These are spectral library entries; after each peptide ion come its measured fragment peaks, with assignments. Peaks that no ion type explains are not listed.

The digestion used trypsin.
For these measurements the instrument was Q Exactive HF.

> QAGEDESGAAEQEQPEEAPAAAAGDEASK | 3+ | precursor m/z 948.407
129.102:1533[y1-18] 200.104:972[b2] 234.144:1203[y2] 240.098:3882[b3-17]
240.134:3020[int(APA)] 258.108:3093[int(AGE)] 284.087:1365[int(GED-18)] 302.100:1131[int(GED)]
305.183:1019[y3] 311.171:1626[int(APAA)] 312.118:1102[int(EEA-18)] 329.145:1241[int(AEQ)]
330.131:1658[int(EEA)] 338.134:1248[int(PEE-18)] 356.144:7803[int(PEE)] 368.157:1823[b4-18]
369.142:2271[b4-17] 382.209:1006[int(PAAAA)] 386.167:1899[b4] 416.215:1382[y4-18]
427.181:3425[int(PEEA)] 434.227:1078[y4] 515.214:1562[int(EQEQ)] 549.257:1003[y5]
606.270:2222[y6] 613.218:1467[b6-17] 677.312:3279[y7] 717.275:1074[b7]
748.344:3240[y8] 819.383:3435[y9] 845.329:1241[b9] 890.423:1421[y10]
898.358:1054[b10-18] 987.476:10000[y11] 1058.513:2898[y12] 1187.573:1302[y13]
How sure: 0.99

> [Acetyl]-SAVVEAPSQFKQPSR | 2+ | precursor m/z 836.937
120.081:676[imm F] 130.050:364[b1] 175.119:1510[y1] 183.077:3804[b2-18]
199.144:582[int(VV)] 201.087:2277[b2] 201.123:683[int(VE-28)] 216.099:507[int(SQ)]
226.118:700[int(QP)] 229.118:1137[int(VE)] 272.160:3665[a3] 282.142:580[b3-18]
300.155:10000[b3] 313.151:512[int(PSQ)] 328.188:540[int(VVE)] 359.204:2413[y3]
399.222:3125[b4] 487.260:947[y4] 528.265:829[b5] 537.788:450[y9^2+]
615.361:594[y5] 762.421:754[y6] 1074.571:6348[y9] 1145.604:2103[y10]
1256.630:409[y11-18] 1274.645:2429[y11] 1373.715:1826[y12]
How sure: 0.99

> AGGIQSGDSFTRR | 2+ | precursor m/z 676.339
120.081:880[imm F] 129.066:1430[b2] 143.118:3631[int(GI-28)] 158.092:786[a3]
171.113:694[int(GI)] 175.119:7711[y1] 186.087:3830[b3] 216.099:720[int(QS)]
228.134:1034[int(GGI)] 242.149:660[int(IQ)] 271.176:10000[a4] 299.171:3347[b4]
388.147:768[int(QSGD)] 415.240:918[y3-17] 427.231:763[b5] 463.230:714[y8^2+]
492.255:918[int(SFTR)] 562.307:577[y4-17] 649.346:2967[y5-17] 666.371:3321[y5]
667.827:1469[prec-17^2+] 686.312:577[b8] 764.363:621[y6-17] 821.384:2404[y7-17]
838.411:599[y7] 908.422:4150[y8-17] 925.443:974[y8] 1036.479:2603[y9-17]
1177.573:693[b12]
How sure: 0.99

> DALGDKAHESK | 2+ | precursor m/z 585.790
129.102:10000[y1-18] 130.086:1926[y1-17] 147.113:2043[y1] 159.077:5039[a2]
187.071:4224[b2] 216.134:952[y2-18] 234.145:3193[y2] 286.140:871[y5^2+]
300.154:657[b3] 338.146:1066[int(AHE)] 345.176:1482[y3-18] 357.172:531[b4]
363.187:781[y3] 452.226:681[int(DKAH)] 500.244:2842[y4] 571.284:1414[y5]
699.381:1109[y6] 814.399:884[y7] 853.406:649[y8-18] 871.427:3472[y8]
984.506:967[y9]
How sure: 0.99